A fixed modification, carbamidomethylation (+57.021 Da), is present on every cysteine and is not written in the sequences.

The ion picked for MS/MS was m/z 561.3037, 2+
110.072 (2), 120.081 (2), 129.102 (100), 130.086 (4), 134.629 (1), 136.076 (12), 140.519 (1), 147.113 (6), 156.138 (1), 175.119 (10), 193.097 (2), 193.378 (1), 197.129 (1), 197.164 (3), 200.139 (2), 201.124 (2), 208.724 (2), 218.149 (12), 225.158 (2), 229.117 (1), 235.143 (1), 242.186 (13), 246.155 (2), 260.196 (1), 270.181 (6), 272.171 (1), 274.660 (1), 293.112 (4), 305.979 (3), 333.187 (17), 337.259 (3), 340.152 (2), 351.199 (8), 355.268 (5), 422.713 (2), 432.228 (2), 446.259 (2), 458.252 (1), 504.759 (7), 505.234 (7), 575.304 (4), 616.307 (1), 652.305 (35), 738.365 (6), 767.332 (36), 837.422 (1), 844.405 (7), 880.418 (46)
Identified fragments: Imm-F = 120.081; y1 = 175.119; internal-ID-CO = 201.124; b2-NH3 = 225.158; internal-ID = 229.117; b2 = 242.186; y2 = 246.155; y3 = 333.187; b3-H2O = 337.259; b3 = 355.268; y9^2+ = 504.759; y5 = 505.234; y6 = 652.305; y7 = 767.332; y8 = 880.418
What it could be:
- LKIDFGDSAR | very strong
Formula: C49H80N14O16 | Mass error: +4.6 ppm | Share of listed intensity explained: 48% | Bonds covered: 8 of 9 | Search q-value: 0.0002 | From protein: Guanine nucleotide-binding protein G(i) subunit alpha-1 (GNAI1, P63096) | Position in protein: 91-100 | Stretches of unproven order: G6-D7

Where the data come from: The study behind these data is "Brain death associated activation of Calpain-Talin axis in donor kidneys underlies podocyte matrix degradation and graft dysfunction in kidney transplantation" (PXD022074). Taxon: Homo sapiens. Proteins were proteolysed with trypsin. Which instrument? Q Exactive HF.